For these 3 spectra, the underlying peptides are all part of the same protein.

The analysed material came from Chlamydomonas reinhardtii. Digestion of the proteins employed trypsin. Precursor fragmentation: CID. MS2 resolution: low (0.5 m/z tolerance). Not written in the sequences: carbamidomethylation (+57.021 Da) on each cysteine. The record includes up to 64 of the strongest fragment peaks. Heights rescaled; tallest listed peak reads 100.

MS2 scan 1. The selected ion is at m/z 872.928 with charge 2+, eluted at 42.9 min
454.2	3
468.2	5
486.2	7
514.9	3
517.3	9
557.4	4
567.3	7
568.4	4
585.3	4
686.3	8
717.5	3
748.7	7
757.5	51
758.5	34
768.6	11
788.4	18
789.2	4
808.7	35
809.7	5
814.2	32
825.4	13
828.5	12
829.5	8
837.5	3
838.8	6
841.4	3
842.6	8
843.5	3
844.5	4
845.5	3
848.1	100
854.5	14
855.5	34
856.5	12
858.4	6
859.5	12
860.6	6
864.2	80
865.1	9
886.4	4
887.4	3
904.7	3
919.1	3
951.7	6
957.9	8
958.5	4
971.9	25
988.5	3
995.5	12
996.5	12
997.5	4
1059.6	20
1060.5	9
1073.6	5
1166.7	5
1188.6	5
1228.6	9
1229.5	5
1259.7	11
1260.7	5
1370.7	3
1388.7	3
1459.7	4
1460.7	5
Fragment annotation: y5+ (517.3); y7+ (717.5); y8+ (788.4); y9+ (859.5); y10+ (988.5); y11+ (1059.6); y12+ (1188.6); y13+ (1259.7); y14+ (1388.7); y15+ (1459.7); y16++ (808.7); b4+ (486.2); b5+ (557.4); b6+ (686.3); b7+ (757.5); b8+ (886.4); b12+ (1228.6); y9-H2O+ (841.4); b4-H2O+ (468.2); a8+ (858.4); p-H2O++ (864.2); y8+ iso1 (789.2); y9+ iso1 (860.6); y11+ iso1 (1060.5); b12+ iso1 (1229.5); y13+ iso1 (1260.7); y15+ iso1 (1460.7)
Assignment: ERAEAEAEAAAEAAISR
Confidence: almost certain

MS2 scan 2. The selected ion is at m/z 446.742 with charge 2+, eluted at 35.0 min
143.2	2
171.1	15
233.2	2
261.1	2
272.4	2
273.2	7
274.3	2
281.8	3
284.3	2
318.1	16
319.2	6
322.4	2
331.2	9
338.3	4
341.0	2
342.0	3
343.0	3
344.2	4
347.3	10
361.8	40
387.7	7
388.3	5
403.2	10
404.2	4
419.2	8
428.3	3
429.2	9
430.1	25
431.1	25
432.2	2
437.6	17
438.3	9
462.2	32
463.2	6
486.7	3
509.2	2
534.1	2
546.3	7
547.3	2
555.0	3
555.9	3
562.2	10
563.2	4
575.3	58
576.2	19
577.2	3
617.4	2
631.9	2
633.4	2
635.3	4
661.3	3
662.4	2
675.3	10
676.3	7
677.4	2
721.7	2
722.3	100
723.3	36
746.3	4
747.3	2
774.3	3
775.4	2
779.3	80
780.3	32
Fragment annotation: y3+ (347.3); y4+ (462.2); y5+ (575.3); y6+ (722.3); y6++ (361.8); y7+ (779.3); b2+ (171.1); b3+ (318.1); b5+ (546.3); b6+ (617.4); b7+ (746.3); a2+ (143.2); a4+ (403.2); p-H2O++ (437.6); y4+ iso1 (463.2); b5+ iso1 (547.3); y5+ iso1 (576.2); y6+ iso1 (723.3); b7+ iso1 (747.3); y7+ iso1 (780.3)
Assignment: LGFIDAEK
Confidence: almost certain

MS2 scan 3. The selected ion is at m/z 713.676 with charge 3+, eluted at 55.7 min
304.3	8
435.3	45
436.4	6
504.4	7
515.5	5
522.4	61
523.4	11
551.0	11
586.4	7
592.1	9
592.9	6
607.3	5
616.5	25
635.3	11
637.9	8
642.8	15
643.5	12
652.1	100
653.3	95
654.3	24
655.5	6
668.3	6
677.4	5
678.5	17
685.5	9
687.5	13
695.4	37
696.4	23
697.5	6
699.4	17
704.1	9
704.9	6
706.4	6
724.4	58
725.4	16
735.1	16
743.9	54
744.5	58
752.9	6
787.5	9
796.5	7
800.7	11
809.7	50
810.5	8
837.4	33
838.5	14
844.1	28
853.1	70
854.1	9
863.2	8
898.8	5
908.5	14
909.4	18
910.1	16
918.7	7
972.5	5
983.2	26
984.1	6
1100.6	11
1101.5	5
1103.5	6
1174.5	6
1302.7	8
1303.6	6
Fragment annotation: y2+ (304.3); y3+ (435.3); y4+ (522.4); y5+ (653.3); y6+ (724.4); y7+ (837.4); y8+ (908.5); y15++ (863.2); b7+ (787.5); b10+ (1100.6); b10++ (551.0); b11++ (616.5); b12+ (1302.7); b12++ (652.1); b14++ (743.9); b15++ (809.7); b16++ (853.1); b17++ (918.7); b18++ (983.2); y4-H2O+ (504.4); y5-H2O+ (635.3); y6-H2O+ (706.4); b11-H2O++ (607.3); b12-H2O++ (642.8); b13-H2O++ (699.4); b14-H2O++ (735.1); b15-H2O++ (800.7); b16-H2O++ (844.1); b17-H2O++ (909.4); y3+ iso1 (436.4); y4+ iso1 (523.4); y5+ iso1 (654.3); y6+ iso1 (725.4); y7+ iso1 (838.5); b10+ iso1 (1101.5); b12+ iso1 (1303.6)
Assignment: KALTEDEELAMAIAMSMER
Confidence: almost certain

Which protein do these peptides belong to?
Uncharacterized protein (CHLRE_03g191150v5, A8IRX8).

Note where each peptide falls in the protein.
LGFIDAEK (278-285), KALTEDEELAMAIAMSMER (343-361), ERAEAEAEAAAEAAISR (404-420).

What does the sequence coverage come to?
The covered part amounts to 44 of 523 residues (8%).